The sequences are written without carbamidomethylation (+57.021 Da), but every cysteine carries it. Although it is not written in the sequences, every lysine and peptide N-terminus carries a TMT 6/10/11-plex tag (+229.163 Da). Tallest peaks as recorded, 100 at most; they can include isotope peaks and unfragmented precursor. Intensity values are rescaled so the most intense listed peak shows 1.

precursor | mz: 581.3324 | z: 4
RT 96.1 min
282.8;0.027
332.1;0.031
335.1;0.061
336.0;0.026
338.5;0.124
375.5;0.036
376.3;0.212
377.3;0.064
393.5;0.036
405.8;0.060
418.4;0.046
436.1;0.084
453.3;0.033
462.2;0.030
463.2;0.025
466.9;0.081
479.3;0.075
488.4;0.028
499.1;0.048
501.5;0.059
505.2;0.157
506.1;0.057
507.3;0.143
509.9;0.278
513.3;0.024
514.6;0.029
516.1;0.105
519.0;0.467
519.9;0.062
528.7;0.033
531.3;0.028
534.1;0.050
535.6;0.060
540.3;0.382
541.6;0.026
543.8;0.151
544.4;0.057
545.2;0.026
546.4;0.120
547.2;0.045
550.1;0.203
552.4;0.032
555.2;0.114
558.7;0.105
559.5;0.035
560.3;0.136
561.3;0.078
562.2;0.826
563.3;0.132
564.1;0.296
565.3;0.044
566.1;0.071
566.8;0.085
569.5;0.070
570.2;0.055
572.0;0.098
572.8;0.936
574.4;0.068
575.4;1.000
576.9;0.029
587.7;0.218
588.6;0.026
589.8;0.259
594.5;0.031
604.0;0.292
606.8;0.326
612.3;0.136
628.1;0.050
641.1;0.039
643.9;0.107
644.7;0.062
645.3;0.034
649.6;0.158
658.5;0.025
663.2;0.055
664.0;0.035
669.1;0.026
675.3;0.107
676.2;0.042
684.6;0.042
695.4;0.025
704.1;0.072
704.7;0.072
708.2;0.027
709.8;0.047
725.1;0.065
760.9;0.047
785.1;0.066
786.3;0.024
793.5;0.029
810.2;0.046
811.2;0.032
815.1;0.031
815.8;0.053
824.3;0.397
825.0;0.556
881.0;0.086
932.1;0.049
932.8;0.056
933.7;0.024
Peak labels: 376.3 y1 +K | 505.2 y2 +E | 562.2 y3 +G | 675.3 y4 +I | 587.7 y9^2 | 643.9 y10^2 +I | 519.0 b8^2 | 575.4 b9^2 +I | 604.0 b10^2 +G | 824.3 b14^2 | 881.0 b15^2 +I | 377.3 y1 13C | 506.1 y2 13C | 563.3 y3 13C | 676.2 y4 13C
Peptide matches: {"HLIGADSLIGPDTQIGEK": "99%"}
PTMs: only the fixed ones; Elemental formula: C97[13C]8H174N24[15N]2O32; Calculated mass: 2321.2997 Da; Explained intensity: 35%; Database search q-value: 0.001; Protein's organism: Mus musculus; Neutral mass: 2321.300 Da; Residues whose order the peaks leave open: H1-L8, P11-Q14

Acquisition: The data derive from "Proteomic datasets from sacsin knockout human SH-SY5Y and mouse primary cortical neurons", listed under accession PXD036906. Sampled organism(s): Mus musculus. The protease here was trypsin. Fragmentation type: CID. Low-resolution MS/MS; allow 0.5 m/z on fragment masses.